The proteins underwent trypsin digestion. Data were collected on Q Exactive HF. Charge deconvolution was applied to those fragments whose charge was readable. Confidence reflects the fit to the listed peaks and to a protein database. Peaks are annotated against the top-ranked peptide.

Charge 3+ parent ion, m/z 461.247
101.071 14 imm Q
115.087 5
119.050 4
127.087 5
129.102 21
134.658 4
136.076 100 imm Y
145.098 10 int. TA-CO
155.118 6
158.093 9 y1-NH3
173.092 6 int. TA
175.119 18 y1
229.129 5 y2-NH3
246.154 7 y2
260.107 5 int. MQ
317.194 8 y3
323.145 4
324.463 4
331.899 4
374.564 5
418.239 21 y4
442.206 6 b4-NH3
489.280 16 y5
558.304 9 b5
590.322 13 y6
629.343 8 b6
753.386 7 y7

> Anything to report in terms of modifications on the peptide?
Negative.

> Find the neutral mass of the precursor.
The neutral mass is 1380.719 Da, from (m/z − 1.00728) × 3.

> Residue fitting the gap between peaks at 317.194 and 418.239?
Delta = 101.045; match: threonine (T) (residue mass 101.048).

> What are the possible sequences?
1. KAMQVAYTATAAR, probability 0.99